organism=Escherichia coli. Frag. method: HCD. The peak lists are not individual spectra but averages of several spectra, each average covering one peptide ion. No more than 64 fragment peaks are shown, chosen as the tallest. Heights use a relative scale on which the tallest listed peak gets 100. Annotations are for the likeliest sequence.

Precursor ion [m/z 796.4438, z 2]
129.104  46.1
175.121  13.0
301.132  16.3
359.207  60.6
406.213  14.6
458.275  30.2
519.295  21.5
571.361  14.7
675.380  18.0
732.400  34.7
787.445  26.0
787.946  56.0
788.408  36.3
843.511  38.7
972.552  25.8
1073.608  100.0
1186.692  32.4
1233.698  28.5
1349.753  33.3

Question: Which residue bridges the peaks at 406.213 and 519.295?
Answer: The match is leucine or isoleucine (L/I): gap 113.082, residue mass 113.084.

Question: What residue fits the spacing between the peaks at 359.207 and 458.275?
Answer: Difference 99.068, in line with valine (V) (residue mass 99.068).

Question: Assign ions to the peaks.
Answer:
  175.121 y1
  359.207 y3
  458.275 y4
  571.361 y5
  843.511 y8
  972.552 y9
  1073.608 y10
  1186.692 y11
  1349.753 y12
  675.380 y12++
  732.400 y13++
  406.213 b3
  519.295 b4
  1233.698 b11
  787.445 precursor-H2O++
  787.946 precursor-NH3++

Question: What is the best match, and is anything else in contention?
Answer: KNYITESGKIVPSR (very strong, 99%)

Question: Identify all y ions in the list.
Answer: y1, y3, y4, y5, y8, y9, y10, y11, y12 and y13.

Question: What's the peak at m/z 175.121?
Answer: m/z 175.121 represents y1, namely the last residue (R), charge 1+.

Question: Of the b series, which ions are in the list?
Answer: b3, b4 and b11.